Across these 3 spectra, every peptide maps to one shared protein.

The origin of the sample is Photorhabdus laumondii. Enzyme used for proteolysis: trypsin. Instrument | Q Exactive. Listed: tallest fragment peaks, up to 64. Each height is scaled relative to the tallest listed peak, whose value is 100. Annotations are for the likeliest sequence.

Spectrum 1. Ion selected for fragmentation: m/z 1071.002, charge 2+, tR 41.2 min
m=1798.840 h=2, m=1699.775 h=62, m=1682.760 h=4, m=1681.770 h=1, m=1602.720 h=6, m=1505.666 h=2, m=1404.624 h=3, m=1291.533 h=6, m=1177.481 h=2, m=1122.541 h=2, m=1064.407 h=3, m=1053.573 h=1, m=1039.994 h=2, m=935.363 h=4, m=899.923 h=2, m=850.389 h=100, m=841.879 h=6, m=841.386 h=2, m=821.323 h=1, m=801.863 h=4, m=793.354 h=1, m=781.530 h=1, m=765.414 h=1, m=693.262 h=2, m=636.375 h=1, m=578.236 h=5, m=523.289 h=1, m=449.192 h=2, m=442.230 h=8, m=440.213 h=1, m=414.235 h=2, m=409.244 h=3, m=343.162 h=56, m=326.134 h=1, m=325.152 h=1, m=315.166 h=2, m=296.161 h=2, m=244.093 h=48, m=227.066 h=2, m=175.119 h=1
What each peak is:
y14(2+)	850.389
y14	1699.775
b3	343.162
b2	244.093
b4	442.230
y10	1291.533
y13	1602.720
y14-17(2+)	841.879
y4	578.236
y7	935.363
y13(2+)	801.863
y8	1064.407
int PPTI	409.244
y11	1404.624
y15	1798.840
y3	449.192
y12	1505.666
a4	414.235
y14-18(2+)	841.386
int PPT	296.161
y9	1177.481
b2-17	227.066
y15(2+)	899.923
y5	693.262
a3	315.166
y14-18	1681.770
b3-17	326.134
int PPTINL	636.375
y1	175.119
y6	821.323
y13-17(2+)	793.354
b3-18	325.152
int PPTIN	523.289
Possible identities:
1. DQVVPPTINLENQDENC(cam)R (0.99)

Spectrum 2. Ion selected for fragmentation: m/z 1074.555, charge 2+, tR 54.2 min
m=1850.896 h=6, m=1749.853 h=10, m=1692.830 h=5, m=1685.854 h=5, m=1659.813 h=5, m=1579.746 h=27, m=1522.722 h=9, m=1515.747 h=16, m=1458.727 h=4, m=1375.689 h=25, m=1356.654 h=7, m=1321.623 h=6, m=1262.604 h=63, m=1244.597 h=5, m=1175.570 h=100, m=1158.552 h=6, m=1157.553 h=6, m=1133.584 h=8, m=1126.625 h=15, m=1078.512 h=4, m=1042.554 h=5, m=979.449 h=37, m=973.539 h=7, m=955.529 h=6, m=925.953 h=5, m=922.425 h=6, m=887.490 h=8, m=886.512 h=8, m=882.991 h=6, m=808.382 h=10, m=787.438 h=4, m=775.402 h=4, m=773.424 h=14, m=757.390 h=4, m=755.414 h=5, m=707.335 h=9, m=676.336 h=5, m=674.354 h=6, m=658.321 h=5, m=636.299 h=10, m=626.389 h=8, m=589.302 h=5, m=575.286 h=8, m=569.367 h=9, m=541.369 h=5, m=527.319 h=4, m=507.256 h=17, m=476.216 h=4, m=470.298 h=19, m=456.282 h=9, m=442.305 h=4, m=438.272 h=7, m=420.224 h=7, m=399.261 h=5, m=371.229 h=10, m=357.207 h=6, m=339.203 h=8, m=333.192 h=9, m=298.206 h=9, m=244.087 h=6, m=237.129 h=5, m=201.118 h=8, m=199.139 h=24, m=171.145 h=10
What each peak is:
y11	1175.570
y12	1262.604
y9	979.449
y15	1579.746
y13	1375.689
y4	507.256
y15-64	1515.747
b8	773.424
y5	636.299
y17	1749.853
int VTGL	371.229
y7	808.382
y14	1522.722
b5	456.282
y6	707.335
b6	569.367
y2	333.192
b9	886.512
b7	626.389
b10	973.539
y3	420.224
b5-18	438.272
y8	922.425
y18	1850.896
y11-17	1158.552
b10-18	955.529
y11-18	1157.553
y12-18	1244.597
y18(2+)	925.953
y17-64	1685.854
a6	541.369
b4	399.261
b8-18	755.414
p-64(2+)	1042.554
y16	1692.830
y14-64	1458.727
y10	1078.512
Possible identities:
1. VVVTGLGM(ox)LSPVGNTAESSWK (0.99)

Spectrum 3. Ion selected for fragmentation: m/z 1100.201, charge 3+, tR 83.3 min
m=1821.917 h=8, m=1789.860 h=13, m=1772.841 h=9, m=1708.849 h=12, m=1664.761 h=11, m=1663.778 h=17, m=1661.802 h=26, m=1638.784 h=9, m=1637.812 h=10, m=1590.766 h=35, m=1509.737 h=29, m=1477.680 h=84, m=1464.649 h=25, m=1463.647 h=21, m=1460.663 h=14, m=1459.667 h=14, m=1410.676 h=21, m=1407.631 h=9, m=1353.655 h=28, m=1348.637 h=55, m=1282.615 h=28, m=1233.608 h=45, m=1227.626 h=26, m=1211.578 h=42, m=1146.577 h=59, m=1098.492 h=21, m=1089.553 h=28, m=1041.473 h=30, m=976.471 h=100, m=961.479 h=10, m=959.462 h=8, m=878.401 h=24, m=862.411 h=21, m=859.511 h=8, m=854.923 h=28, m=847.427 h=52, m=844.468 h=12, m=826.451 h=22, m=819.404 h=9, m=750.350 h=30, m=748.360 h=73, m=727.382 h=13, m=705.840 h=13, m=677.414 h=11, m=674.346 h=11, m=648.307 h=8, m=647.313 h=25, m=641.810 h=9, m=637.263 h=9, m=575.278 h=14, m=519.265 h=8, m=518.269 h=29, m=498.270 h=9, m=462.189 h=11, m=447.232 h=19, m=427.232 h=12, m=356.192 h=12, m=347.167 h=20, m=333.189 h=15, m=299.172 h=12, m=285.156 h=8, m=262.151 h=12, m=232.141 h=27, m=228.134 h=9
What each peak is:
y9	976.471
y14	1477.680
y7	748.360
y11	1146.577
y13	1348.637
y8	847.427
y12	1233.608
b10	1211.578
y15	1590.766
b6	750.350
b8	1041.473
y5	518.269
b14	1509.737
b11	1282.615
b12	1353.655
y10	1089.553
b16(2+)	854.923
y16	1661.802
y6	647.313
b7	878.401
b9	1098.492
b13	1410.676
y4	447.232
y3	333.189
y14-17	1460.663
y14-18	1459.667
b13(2+)	705.840
y17	1789.860
y2	262.151
b16	1708.849
int AGVQ	356.192
int VQA	299.172
b15	1637.812
y17-17	1772.841
int VQ	228.134
b11(2+)	641.810
b15(2+)	819.404
b5	637.263
y6 13C	648.307
int GVQ	285.156
y5 13C	519.265
b17	1821.917
Possible identities:
1. KMDDFIQYGIAAGVQAIEDSGIEVTEANASR (0.99)

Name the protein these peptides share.
3-oxoacyl-[acyl-carrier-protein] synthase 2 (fabF, A0A6L9JLJ1).

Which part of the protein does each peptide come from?
VVVTGLGMLSPVGNTAESSWK (6-26), KMDDFIQYGIAAGVQAIEDSGIEVTEANASR (71-101), DQVVPPTINLENQDENCR (360-377).

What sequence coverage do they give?
Of 416 residues, they cover 70 (17%).